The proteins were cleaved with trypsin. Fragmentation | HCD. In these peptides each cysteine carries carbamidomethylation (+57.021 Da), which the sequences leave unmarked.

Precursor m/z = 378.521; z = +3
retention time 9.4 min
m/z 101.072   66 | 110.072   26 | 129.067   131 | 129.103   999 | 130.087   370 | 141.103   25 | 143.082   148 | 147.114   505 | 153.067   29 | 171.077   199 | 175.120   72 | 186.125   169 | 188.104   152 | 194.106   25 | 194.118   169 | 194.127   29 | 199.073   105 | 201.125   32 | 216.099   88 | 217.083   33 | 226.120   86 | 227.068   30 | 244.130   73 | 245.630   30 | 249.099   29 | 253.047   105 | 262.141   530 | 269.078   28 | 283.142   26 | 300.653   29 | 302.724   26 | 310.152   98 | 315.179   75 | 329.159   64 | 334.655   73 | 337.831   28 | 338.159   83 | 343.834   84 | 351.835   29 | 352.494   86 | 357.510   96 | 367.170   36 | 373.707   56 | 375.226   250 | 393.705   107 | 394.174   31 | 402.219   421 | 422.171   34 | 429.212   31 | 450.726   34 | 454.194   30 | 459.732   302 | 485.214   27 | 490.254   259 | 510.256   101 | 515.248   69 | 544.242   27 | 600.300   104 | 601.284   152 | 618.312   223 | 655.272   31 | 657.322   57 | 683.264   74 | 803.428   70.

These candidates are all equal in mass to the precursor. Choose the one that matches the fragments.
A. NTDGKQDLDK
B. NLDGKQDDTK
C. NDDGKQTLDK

NTDGKQDLDK, listed as A. Matched b and y ions stand at 12 for A, 2 for B and 4 for C.

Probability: 99%
Interpreted peaks: 101.072 imm Q, 129.103 y1-H2O, 130.087 y1-NH3, 147.114 y1, 186.125 GK internal, 188.104 a2, 199.073 b2-NH3, 216.099 b2, 217.083 TD internal, 244.130 y2-H2O, 245.630 y4++, 262.141 y2, 300.653 y5-H2O++, 373.707 y6++, 375.226 y3, 393.705 y7-NH3++, 402.219 y7++, 429.212 DGKQ internal, 450.726 y8-H2O++, 459.732 y8++, 485.214 b9-H2O++, 490.254 y4, 510.256 y9++, 600.300 y5-H2O, 601.284 y5-NH3, 618.312 y5, 803.428 y7